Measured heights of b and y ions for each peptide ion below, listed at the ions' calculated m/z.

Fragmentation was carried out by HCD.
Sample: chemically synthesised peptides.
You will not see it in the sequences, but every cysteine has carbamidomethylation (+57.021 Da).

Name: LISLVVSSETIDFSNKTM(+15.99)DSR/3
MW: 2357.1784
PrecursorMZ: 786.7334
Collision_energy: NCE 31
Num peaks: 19
175.119 282 y1
227.175 872 b2
262.151 819 y2
314.207 514 b3
434.203 77 y7^2
526.360 74 b5
625.261 84 y5
715.833 117 y12^2
753.356 120 y6
823.870 272 y14^2
867.386 888 y15^2
867.399 888 y7
916.920 999 y16^2
954.431 253 y8
966.454 494 y17^2
1066.512 900 y19^2
1101.499 232 y9
1216.526 359 y10
1329.610 124 y11

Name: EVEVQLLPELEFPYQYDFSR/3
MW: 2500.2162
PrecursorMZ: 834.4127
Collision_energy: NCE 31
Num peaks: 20
175.119 173 y1
229.118 164 b2
262.151 21 y2
358.161 111 b3
409.219 139 y3
457.229 31 b4
524.246 73 y4
538.246 271 y8^2
585.288 84 b5
611.780 143 y9^2
687.310 197 y5
698.372 228 b6
811.456 254 b7
815.368 228 y6
845.891 88 y13^2
978.432 195 y7
1037.551 105 b9
1075.484 999 y8
1222.553 215 y9
1351.595 50 y10

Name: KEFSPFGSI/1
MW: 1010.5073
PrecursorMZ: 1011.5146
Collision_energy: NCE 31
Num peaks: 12
219.134 43 y2
258.145 67 b2
276.155 31 y3
405.213 104 b3
423.224 83 y4
492.245 299 b4
520.277 999 y5
589.298 125 b5
607.309 352 y6
736.366 205 b6
793.388 154 b7
880.420 187 b8

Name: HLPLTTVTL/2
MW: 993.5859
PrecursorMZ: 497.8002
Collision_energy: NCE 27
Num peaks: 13
132.102 239 y1
233.150 999 y2
251.150 271 b2
332.218 18 y3
381.729 34 b7^2
432.253 295 b8^2
433.266 20 y4
461.287 56 b4
562.335 80 b5
663.382 358 b6
744.450 406 y7
762.451 565 b7
863.499 152 b8

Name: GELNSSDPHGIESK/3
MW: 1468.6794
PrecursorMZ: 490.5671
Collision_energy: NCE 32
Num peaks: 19
147.113 403 y1
187.071 697 b2
234.145 519 y2
300.155 90 b3
335.680 278 y6^2
363.187 170 y3
384.206 999 y7^2
441.719 359 y8^2
485.235 148 y9^2
528.751 535 y10^2
533.293 449 y5
585.773 388 y11^2
642.315 137 y12^2
670.352 224 y6
767.405 755 y7
882.432 469 y8
937.401 77 b9
969.464 151 y9
1056.496 80 y10

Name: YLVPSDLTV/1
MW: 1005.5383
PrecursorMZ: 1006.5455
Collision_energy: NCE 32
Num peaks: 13
219.134 96 y2
277.155 438 b2
332.218 19 y3
376.223 73 b3
447.245 18 y4
473.276 14 b4
534.277 12 y5
560.308 7 b5
631.330 999 y6
675.335 33 b6
730.398 125 y7
788.419 31 b7
889.467 19 b8

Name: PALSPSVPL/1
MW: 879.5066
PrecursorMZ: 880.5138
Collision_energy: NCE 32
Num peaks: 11
169.097 377 b2
229.155 765 y2
282.181 453 b3
328.223 64 y3
369.213 999 b4
466.266 234 b5
512.308 167 y5
553.298 289 b6
599.340 32 y6
652.366 225 b7
749.419 13 b8

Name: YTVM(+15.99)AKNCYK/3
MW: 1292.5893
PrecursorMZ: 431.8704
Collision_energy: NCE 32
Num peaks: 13
147.113 404 y1
265.118 102 b2
310.176 177 y2
356.676 59 y5^2
392.195 94 y6^2
465.712 999 y7^2
470.207 198 y3
515.246 645 y8^2
565.770 504 y9^2
584.250 590 y4
712.345 339 y5
783.382 814 y6
930.417 442 y7

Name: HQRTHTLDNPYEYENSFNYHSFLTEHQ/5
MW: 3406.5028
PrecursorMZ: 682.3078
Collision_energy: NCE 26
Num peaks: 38
147.076 16 y1
266.125 6 b2
284.135 40 y2
368.516 26 b9^3
400.867 22 b10^3
413.178 13 y3
437.736 6 b7^2
495.249 42 b8^2
498.236 19 b12^3
499.738 9 y8^2
514.226 33 y4
552.271 999 b9^2
581.270 13 y9^2
600.797 75 b10^2
627.310 22 y5
633.619 12 b15^3
638.291 23 y10^2
660.332 13 b5
682.329 388 b11^2
711.826 39 y11^2
746.850 276 b12^2
755.341 54 y12^2
768.999 7 y18^3
774.378 17 y6
812.363 153 y13^2
828.382 42 b13^2
861.410 45 y7
876.884 74 y14^2
892.903 12 b14^2
949.924 45 b15^2
958.416 114 y15^2
989.491 13 b8
998.469 31 y8
1022.937 96 y16^2
1103.534 11 b9
1161.532 9 y9
1275.575 16 y10
1422.644 6 y11

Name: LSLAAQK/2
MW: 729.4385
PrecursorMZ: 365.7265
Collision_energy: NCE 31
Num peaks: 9
147.113 286 y1
201.123 495 b2
265.668 13 y5^2
275.171 354 y2
309.184 108 y6^2
346.208 522 y3
417.246 755 y4
530.330 487 y5
617.362 999 y6

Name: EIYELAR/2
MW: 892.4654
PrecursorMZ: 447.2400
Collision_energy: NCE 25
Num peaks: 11
175.119 82 y1
243.134 109 b2
246.156 263 y2
326.177 353 y5^2
359.240 546 y3
382.719 11 y6^2
406.197 25 b3
488.283 554 y4
535.240 5 b4
651.346 999 y5
764.430 16 y6

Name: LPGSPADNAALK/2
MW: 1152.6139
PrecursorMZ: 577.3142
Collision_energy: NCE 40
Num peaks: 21
147.113 644 y1
211.144 281 b2
260.197 311 y2
268.166 167 b3
331.234 174 y3
355.198 175 b4
400.219 618 y8^2
402.271 119 y4
443.735 104 y9^2
516.314 309 y5
520.772 361 y11^2
631.341 244 y6
638.314 38 b7
702.378 334 y7
752.357 62 b8
799.431 999 y8
823.394 33 b9
886.463 228 y9
894.432 63 b10
943.484 589 y10
1040.537 105 y11

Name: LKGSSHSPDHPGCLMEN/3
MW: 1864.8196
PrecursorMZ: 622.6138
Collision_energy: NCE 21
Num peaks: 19
133.061 403 y1
242.186 73 b2
262.103 190 y2
305.669 30 b6^2
349.185 33 b7^2
393.144 43 y3
506.228 35 y4
523.754 41 b10^2
585.239 77 y10^2
610.331 23 b6
628.755 22 y11^2
680.807 22 b13^2
697.363 32 b7
737.349 251 b14^2
802.869 652 b15^2
812.828 296 y15^2
820.333 24 y7
867.390 999 b16^2
876.875 32 y16^2